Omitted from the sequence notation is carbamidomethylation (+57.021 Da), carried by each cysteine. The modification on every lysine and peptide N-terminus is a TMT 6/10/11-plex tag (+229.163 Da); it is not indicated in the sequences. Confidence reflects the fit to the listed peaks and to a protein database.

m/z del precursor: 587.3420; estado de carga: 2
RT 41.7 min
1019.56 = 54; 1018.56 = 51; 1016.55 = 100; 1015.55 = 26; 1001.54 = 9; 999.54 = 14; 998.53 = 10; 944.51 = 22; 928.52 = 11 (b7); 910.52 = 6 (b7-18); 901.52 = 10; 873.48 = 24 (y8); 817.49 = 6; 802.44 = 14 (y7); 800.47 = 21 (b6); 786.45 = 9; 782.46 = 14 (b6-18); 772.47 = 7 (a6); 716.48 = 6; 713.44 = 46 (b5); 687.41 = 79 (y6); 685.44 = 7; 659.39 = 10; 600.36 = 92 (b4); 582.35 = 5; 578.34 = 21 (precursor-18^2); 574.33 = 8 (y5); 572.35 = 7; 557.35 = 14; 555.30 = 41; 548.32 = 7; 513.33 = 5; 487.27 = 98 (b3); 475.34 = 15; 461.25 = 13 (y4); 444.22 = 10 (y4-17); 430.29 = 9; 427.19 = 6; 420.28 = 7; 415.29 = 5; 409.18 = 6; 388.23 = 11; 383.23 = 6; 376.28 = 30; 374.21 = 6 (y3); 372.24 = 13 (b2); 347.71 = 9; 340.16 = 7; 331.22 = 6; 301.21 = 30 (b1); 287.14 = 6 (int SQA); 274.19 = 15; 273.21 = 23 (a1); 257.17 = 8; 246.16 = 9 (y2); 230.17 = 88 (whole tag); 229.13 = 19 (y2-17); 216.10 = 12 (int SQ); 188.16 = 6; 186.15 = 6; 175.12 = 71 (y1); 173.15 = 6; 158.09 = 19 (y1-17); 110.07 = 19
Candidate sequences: {"AADLISQAR": 0.99}
Modified residues: only the fixed ones; Chemical formula: C47[13C]4H89N14[15N]O16; Theoretical neutral mass: 1172.6716 Da; Precursor error: -1.9 ppm; Backbone bonds with an ion: 8 of 8; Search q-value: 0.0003; Specificity: one end was not made by the enzyme; Order not shown by the fragments: none

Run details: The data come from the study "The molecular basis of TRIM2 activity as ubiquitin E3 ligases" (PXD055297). The study covers Homo sapiens and Mus musculus. Conditions of this sample: method: TMT isobaric labelling, high pH reversed-phase fractionation, nanoLC-MS/MS DDA; fraction: fraction 10. Protein cleavage by trypsin. These are HCD spectra.